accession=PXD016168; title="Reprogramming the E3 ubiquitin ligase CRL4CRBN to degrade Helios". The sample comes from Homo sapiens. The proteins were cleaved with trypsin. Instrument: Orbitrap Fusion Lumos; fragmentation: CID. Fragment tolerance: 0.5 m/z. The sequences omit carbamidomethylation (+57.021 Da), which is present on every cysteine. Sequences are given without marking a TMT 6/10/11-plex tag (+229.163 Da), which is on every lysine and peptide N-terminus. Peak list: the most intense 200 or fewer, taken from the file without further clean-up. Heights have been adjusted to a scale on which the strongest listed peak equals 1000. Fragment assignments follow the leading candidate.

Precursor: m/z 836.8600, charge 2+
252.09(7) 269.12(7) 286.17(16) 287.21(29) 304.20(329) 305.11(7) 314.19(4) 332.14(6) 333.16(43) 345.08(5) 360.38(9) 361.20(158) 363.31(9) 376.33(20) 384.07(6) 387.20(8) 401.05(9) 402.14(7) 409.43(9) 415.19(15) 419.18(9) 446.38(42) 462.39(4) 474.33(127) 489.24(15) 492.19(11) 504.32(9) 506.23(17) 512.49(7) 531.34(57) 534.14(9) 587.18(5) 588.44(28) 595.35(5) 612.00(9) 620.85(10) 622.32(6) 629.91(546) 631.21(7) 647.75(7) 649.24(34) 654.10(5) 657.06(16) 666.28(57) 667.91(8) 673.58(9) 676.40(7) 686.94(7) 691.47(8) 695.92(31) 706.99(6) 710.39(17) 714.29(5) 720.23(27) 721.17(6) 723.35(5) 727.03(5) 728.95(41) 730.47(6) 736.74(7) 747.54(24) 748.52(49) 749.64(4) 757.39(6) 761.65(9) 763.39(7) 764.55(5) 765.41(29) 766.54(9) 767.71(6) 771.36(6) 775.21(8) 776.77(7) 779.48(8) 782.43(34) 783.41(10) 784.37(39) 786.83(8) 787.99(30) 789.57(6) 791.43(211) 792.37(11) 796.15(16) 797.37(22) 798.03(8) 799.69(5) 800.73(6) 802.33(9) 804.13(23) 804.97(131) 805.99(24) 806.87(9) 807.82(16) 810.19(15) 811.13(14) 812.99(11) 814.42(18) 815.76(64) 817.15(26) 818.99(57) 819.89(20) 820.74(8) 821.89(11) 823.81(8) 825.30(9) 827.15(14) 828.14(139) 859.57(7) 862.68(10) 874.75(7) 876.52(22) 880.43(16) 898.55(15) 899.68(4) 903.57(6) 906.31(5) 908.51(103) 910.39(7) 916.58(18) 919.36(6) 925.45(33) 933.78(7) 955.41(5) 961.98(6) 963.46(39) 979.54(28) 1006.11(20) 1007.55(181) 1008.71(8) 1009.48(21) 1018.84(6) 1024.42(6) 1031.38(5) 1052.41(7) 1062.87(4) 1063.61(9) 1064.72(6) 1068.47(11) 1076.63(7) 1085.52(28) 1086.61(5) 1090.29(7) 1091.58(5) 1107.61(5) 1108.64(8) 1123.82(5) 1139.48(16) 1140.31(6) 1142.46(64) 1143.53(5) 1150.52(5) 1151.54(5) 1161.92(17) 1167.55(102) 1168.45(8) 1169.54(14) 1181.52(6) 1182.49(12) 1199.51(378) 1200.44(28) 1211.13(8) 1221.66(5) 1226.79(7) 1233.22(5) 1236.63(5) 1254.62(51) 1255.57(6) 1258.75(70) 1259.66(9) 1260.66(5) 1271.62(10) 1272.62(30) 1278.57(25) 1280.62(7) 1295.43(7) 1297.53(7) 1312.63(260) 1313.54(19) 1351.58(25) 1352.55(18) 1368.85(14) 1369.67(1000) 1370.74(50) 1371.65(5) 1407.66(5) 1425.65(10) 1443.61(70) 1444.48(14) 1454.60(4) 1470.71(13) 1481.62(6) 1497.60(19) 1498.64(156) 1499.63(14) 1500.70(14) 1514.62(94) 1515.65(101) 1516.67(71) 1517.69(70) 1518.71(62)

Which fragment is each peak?
* 304.20 = y2+
* 666.28 = y5+
* 765.41 = y6+
* 925.45 = y7+
* 1085.52 = y8+
* 1142.46 = y9+
* 1199.51 = y10+
* 1312.63 = y11+
* 361.20 = b1+
* 474.33 = b2+
* 531.34 = b3+
* 588.44 = b4+
* 748.52 = b5+
* 908.51 = b6+
* 1007.55 = b7+
* 1167.55 = b8+
* 1254.62 = b9+
* 1369.67 = b10+
* 1498.64 = b11+
* 287.21 = y2-NH3+
* 649.24 = y5-NH3+
* 1351.58 = b10-H2O+
* 446.38 = a2+
* 979.54 = a7+
* 828.14 = prec-H2O++
* 749.64 = b5+ M+1
* 766.54 = y6+ M+1
* 1008.71 = b7+ M+1
* 1086.61 = y8+ M+1
* 1143.53 = y9+ M+1
* 1168.45 = b8+ M+1
* 1200.44 = y10+ M+1
* 1255.57 = b9+ M+1
* 1313.54 = y11+ M+1
* 1352.55 = b10-H2O+ M+1
* 1370.74 = b10+ M+1
* 1499.63 = b11+ M+1

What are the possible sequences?
MIGGCCVCSDER
Match probability: 0.99

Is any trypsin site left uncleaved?
It has none.

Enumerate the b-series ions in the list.
b1, b2, b3, b4, b5, b6, b7, b8, b9, b10 and b11.

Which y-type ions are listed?
y2, y5, y6, y7, y8, y9, y10 and y11.